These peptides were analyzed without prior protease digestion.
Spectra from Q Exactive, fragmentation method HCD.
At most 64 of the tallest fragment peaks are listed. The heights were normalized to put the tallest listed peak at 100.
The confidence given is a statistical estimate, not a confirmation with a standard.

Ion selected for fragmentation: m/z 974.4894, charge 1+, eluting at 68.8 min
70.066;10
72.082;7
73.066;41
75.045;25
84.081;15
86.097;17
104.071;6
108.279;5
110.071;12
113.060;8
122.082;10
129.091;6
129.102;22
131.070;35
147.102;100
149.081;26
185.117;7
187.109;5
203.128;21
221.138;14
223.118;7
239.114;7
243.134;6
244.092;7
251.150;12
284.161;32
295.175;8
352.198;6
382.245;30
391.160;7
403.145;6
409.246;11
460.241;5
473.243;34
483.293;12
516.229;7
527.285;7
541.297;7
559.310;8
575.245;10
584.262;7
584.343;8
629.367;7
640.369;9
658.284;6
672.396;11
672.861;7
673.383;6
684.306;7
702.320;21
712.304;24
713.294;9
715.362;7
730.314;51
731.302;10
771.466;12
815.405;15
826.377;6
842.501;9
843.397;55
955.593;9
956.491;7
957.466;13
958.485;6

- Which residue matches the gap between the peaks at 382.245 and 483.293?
  Taking the difference yields 101.048, in agreement with threonine (T), residue mass 101.048.

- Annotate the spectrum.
  y(3): 382.245
y(4): 483.293
y(5): 584.343
b(2): 244.092
b(3): 391.160
b(6): 730.314
b(7): 843.397
b(5)-H2O: 575.245
b(6)-H2O: 712.304
b(6)-NH3: 713.294
b(7)-NH3: 826.377
a(6): 702.320
a(7): 815.405
precursor-NH3: 957.466
int THI: 352.198
L/I immonium: 86.097
H immonium: 110.071

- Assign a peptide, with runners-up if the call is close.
  1. NEFTTHIL 90%

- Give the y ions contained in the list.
  y3, y4 and y5.